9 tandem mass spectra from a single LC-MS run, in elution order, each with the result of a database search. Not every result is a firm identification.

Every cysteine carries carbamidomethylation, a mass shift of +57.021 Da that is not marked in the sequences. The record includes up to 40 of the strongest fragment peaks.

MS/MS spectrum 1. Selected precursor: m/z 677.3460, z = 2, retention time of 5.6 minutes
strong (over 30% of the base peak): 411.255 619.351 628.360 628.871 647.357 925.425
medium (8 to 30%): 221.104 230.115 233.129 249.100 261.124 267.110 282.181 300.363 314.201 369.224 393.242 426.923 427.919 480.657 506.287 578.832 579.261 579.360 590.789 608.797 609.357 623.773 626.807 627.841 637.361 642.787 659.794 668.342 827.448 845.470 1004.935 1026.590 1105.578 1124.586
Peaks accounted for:
b2 230.115
int(PY-CO) 233.129
int(PY) 261.124
y2 314.201
y3-H2O 393.242
y3 411.255
y5 609.357
p-H3PO4 2+ 628.360
b6-H3PO4 647.357
p-H2O 2+ 668.342
b8-H3PO4 845.470
b8-H2O 925.425
y9-H3PO4 1026.590
b10-H3PO4 1105.578
y9 1124.586
Potential peptides:
  TQSVR[+6.0201]S[+79.9663]PTPYK[+4.0251] [0.90]
  TQS[+79.9663]VR[+6.0201]SPTPYK[+4.0251] [0.10]
Precursor mass error: +2.9 ppm
Species: Homo sapiens

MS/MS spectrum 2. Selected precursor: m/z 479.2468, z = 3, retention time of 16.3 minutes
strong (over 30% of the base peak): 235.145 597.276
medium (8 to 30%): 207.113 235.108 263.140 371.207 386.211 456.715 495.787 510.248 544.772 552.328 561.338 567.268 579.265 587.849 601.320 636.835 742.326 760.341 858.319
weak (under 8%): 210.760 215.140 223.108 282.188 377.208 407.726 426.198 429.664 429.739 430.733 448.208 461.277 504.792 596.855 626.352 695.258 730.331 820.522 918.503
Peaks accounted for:
a2 207.113
b2 235.108
y2 282.188
b8-H3PO4 2+ 430.733
y8 2+ 461.277
y9-H3PO4 2+ 495.787
y9 2+ 544.772
y10-H3PO4 2+ 552.328
y11-H3PO4 2+ 587.849
y10 2+ 601.320
y11 2+ 636.835
Potential peptides:
  YALS[+79.9663]GHR[+6.0201]SPVTR[+6.0201] [0.80]
  YALSGHR[+6.0201]S[+79.9663]PVTR[+6.0201] [0.10]
Species: Homo sapiens

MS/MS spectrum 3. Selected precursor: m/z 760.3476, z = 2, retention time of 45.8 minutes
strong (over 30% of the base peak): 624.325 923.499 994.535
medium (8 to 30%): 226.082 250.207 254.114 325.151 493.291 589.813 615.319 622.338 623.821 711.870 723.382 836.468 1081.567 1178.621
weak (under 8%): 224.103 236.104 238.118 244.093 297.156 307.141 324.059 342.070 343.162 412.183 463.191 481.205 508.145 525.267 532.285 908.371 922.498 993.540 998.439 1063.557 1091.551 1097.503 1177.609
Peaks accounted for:
b3-H3PO4 244.093
y2 250.207
b3-H2O 324.059
int(NEV-H2O) 325.151
b3 342.070
int(NEV) 343.162
y4 493.291
b5-H2O 508.145
y10-H2O 2+ 532.285
y11 2+ 589.813
y5 622.338
y12-H3PO4 2+ 624.325
y6 723.382
y7 836.468
y8 923.499
y9 994.535
y10-H2O 1063.557
y10 1081.567
y11 1178.621
Potential peptides:
  SSS[+79.9663]PSASLTENEVK[+4.0251] [0.95]
Precursor mass error: +3.5 ppm
Species: Homo sapiens

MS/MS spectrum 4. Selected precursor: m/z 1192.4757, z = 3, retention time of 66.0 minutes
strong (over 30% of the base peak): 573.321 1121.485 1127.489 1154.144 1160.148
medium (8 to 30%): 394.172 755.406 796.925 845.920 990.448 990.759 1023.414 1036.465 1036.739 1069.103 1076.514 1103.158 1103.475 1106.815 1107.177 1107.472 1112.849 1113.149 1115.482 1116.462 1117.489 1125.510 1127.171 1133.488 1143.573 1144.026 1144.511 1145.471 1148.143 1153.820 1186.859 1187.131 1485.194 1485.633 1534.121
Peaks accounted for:
y10 2+ 573.321
y7 755.406
y14-H3PO4 2+ 796.925
y14 2+ 845.920
y19-H3PO4 2+ 1076.514
y19 2+ 1125.510
Potential peptides:
  GPTSS[+79.9663]PCEEEGDEGEEDR[+6.0201]TS[+79.9663]DLR[+6.0201]DEASSVTR[+6.0201] [0.20]
  GPTSS[+79.9663]PCEEEGDEGEEDR[+6.0201]T[+79.9663]SDLR[+6.0201]DEASSVTR[+6.0201] [0.20]
  GPTS[+79.9663]SPCEEEGDEGEEDR[+6.0201]TS[+79.9663]DLR[+6.0201]DEASSVTR[+6.0201] [0.05]
  GPTS[+79.9663]SPCEEEGDEGEEDR[+6.0201]T[+79.9663]SDLR[+6.0201]DEASSVTR[+6.0201] [0.05]

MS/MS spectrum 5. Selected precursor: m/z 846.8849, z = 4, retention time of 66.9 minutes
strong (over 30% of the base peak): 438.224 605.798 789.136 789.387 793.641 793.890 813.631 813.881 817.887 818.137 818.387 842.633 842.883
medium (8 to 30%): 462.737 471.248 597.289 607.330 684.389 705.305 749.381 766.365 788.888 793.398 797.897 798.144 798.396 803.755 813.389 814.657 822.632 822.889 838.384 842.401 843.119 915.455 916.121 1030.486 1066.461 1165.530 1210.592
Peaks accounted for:
y3 438.224
y7-NH3 2+ 462.737
y7 2+ 471.248
y10-NH3 2+ 597.289
y10 2+ 605.798
y5 684.389
y20 3+ 803.755
p-NH3 4+ 842.633
p-NH3 4+ isotope 842.883
y10 1210.592
Potential peptides:
  QPSDS[+79.9663]S[+79.9663]VDK[+4.0251]FVLR[+6.0201]DEATEPGDQENK[+4.0251]PCR[+6.0201] [0.15]
  QPS[+79.9663]DSS[+79.9663]VDK[+4.0251]FVLR[+6.0201]DEATEPGDQENK[+4.0251]PCR[+6.0201] [0.15]
  QPS[+79.9663]DS[+79.9663]SVDK[+4.0251]FVLR[+6.0201]DEATEPGDQENK[+4.0251]PCR[+6.0201] [0.10]
  QPSDSS[+79.9663]VDK[+4.0251]FVLR[+6.0201]DEAT[+79.9663]EPGDQENK[+4.0251]PCR[+6.0201] [0.05]

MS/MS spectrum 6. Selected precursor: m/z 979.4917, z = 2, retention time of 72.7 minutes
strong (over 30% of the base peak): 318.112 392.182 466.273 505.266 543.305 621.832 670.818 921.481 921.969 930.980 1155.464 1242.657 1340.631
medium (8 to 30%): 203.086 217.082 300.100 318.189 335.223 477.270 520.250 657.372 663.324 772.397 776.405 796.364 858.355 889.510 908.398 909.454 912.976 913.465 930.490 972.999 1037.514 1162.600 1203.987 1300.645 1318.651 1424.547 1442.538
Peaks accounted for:
y3 335.223
b3 392.182
a4 477.270
b4 505.266
y5-NH3 543.305
y13-H3PO4 2+ 621.832
y13 2+ 670.818
y13-H3PO4 1242.657
y13 1340.631
Potential peptides:
  IDYLLPGPGPAHS[+79.9663]PQPSK[+4.0251] [0.85]
Precursor mass error: +2.0 ppm
Species: Homo sapiens

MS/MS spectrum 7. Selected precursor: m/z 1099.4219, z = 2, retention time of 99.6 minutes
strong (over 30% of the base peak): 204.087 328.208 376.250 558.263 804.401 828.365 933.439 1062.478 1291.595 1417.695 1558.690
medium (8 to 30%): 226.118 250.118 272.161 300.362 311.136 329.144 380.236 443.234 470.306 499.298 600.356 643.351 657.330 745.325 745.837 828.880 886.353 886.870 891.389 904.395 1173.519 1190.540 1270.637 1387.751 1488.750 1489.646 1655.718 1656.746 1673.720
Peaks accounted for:
y2 328.208
b4-H3PO4 329.144
y3 443.234
y4 558.263
y5 657.330
y12-H3PO4 2+ 745.325
y6 804.401
y14 2+ 886.353
y7 933.439
y8 1062.478
y9-NH3 1173.519
y9 1190.540
y10 1291.595
y12-H3PO4 1489.646
y14-H3PO4 1673.720
Potential peptides:
  ASST[+79.9663]PSS[+79.9663]ETQEEFVDDFR[+6.0201] [0.40]
  AS[+79.9663]STPSS[+79.9663]ETQEEFVDDFR[+6.0201] [0.25]
  ASS[+79.9663]TPSS[+79.9663]ETQEEFVDDFR[+6.0201] [0.25]
Species: Homo sapiens

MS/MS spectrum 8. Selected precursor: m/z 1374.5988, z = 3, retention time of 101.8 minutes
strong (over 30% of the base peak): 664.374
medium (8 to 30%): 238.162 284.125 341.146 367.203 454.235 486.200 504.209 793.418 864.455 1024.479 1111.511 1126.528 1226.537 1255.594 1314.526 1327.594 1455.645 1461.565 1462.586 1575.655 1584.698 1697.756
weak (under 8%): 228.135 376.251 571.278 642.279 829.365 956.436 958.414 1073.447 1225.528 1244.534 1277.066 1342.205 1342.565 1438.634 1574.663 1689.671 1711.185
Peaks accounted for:
b2 228.135
y2 238.162
y3 367.203
y4 454.235
y6 664.374
y7 793.418
y8 864.455
b9 956.436
y9 1024.479
y10 1111.511
b11 1126.528
y11 1226.537
b12 1255.594
y12 1327.594
y13-NH3 1438.634
y13 1455.645
y29-H2O 2+ 1574.663
y14 1584.698
y15 1697.756
Potential peptides:
  NLSPSQEEAGLEDGVSGEIS[+79.9663]DTELEQTDSCAEPLSEGR[+6.0201] [0.40]
  NLSPSQEEAGLEDGVS[+79.9663]GEISDTELEQTDSCAEPLSEGR[+6.0201] [0.35]
  NLSPSQEEAGLEDGVSGEISDT[+79.9663]ELEQTDSCAEPLSEGR[+6.0201] [0.10]
Species: Homo sapiens

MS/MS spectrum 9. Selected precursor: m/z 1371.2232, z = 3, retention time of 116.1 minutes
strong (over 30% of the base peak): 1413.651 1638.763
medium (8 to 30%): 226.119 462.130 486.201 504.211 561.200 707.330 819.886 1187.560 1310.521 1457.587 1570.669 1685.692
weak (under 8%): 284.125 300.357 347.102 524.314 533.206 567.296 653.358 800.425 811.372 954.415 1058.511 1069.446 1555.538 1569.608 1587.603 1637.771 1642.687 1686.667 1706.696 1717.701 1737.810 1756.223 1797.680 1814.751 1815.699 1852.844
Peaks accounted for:
int(PQ) 226.119
int(CGE) 347.102
int(CGED) 462.130
y4 524.314
y5 653.358
y11 2+ 707.330
y6 800.425
y13-NH3 2+ 811.372
y13 2+ 819.886
y8 1058.511
y9 1187.560
y11 1413.651
b13-H3PO4 1587.603
y13 1638.763
y14 1737.810
y15 1852.844
Potential peptides:
  EDEEMK[+4.0251]T[+79.9663]DS[+79.9663]DDLLEVCGEDVPQPEEEEFETIER[+6.0201] [0.90]
Precursor mass error: +4.5 ppm
Species: Homo sapiens

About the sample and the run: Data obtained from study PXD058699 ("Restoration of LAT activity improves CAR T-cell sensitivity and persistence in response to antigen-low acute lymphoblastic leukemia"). Sampled organism(s): Homo sapiens. Conditions of this sample: strain: Jurkat (CD22BBz CAR clone) co-incubated with NALM6; material: cells; time: 15 min co-incubation; extract: phosphopeptides (TiO2 and Fe-NTA enrichment); fraction: high pH fraction 6. Cleavage enzyme: trypsin. Spectra were acquired by HCD fragmentation; the instrument was Q Exactive HF-X.